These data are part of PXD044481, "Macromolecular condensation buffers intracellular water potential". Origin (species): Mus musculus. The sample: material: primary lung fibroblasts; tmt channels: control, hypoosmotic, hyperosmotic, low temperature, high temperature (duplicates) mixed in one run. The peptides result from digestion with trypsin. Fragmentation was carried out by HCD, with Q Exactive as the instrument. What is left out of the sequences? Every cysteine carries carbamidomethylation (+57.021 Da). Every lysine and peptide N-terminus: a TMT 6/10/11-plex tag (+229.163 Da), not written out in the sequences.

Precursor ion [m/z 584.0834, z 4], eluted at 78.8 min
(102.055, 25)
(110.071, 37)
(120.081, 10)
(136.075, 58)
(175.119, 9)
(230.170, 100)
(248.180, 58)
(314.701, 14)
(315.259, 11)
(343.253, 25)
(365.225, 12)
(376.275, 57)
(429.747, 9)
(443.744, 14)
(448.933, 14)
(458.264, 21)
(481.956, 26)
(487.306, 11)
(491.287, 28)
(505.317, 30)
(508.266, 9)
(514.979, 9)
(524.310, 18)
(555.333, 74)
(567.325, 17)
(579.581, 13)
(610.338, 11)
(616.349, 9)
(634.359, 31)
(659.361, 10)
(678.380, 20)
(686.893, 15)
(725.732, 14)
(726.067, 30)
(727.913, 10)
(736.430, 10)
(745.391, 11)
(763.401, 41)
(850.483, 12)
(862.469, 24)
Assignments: 376.275 [y(1)], 505.317 [y(2)], 634.359 [y(3)], 763.401 [y(4)], 862.469 [y(5)], 314.701 [b(3)++], 443.744 [b(5)++], 508.266 [b(6)++], 686.893 [b(7)++], 458.264 [b(7)+++], 736.430 [b(8)++], 491.287 [b(8)+++], 524.310 [b(9)+++], 850.483 [b(10)++], 567.325 [b(10)+++], 610.338 [b(11)+++], 487.306 [y(2)-H2O], 616.349 [y(3)-H2O], 745.391 [y(4)-H2O], 678.380 [b(7)-NH3++], 727.913 [b(8)-NH3++], 579.581 [prec-H2O++++], 102.055 [imm E], 230.170 [tag ion]
First choice: RLEEEEKVVEEEK (firm, 99%)
Calculated monoisotopic mass: 2332.3094 Da
Error: -2.1 ppm
Source protein: Microtubule-actin cross-linking factor 1, isoforms 1/2/3/4 (Macf1, Q9QXZ0)
Measured neutral mass: 2332.304 Da
Order not fixed by the main ion series: R1-E3